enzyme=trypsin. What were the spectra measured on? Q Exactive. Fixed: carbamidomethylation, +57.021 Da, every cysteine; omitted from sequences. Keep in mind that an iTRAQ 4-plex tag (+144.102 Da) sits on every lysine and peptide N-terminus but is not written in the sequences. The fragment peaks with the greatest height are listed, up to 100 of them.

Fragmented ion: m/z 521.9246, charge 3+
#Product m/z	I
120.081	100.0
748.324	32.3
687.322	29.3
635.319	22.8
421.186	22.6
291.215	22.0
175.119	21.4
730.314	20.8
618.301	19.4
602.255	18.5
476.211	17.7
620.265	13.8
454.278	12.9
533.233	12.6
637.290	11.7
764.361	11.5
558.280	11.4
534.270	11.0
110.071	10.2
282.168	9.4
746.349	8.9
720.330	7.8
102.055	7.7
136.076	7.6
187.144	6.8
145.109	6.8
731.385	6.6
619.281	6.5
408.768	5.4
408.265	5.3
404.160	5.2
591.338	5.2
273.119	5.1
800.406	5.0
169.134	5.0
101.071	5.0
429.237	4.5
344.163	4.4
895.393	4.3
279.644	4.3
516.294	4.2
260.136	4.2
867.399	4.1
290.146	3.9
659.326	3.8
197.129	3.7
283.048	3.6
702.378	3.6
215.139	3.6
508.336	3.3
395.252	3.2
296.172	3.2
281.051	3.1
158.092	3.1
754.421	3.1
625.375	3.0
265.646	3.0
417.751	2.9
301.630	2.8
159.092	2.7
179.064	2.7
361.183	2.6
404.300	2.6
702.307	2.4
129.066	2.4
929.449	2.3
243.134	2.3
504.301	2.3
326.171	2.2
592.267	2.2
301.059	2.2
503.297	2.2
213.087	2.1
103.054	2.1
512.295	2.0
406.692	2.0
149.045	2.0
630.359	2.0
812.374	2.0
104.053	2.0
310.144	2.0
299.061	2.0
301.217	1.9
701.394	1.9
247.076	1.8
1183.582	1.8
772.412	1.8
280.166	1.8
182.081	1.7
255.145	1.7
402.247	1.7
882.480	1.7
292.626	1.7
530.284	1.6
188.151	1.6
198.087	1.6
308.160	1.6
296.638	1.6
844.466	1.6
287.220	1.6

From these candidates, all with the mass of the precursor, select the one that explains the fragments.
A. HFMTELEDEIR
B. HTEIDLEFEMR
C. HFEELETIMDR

The answer is HFEELETIMDR, option C. b and y ions with a match: 3 for A, 2 for B and 14 for C.

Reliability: near certain, 99%
Matched peaks: immonium E 102.055, immonium M 104.053, immonium H 110.071, immonium F 120.081, tag ion 145.109, y1-NH3 158.092, y1 175.119, int TI-CO 187.144, int TI-H2O 197.129, int TI 215.139, int EL 243.134, int MD 247.076, y2-NH3 273.119, b3²⁺ 279.644, b1 282.168, y2 290.146, b4²⁺ 344.163, y3-NH3 404.160, y3 421.186, b2 429.237, a3 530.284, y4 534.270, b3 558.280, y5 635.319, a4 659.326, b4 687.322, y6-H2O 746.349, y6 764.361, a5 772.412, b5 800.406, b6 929.449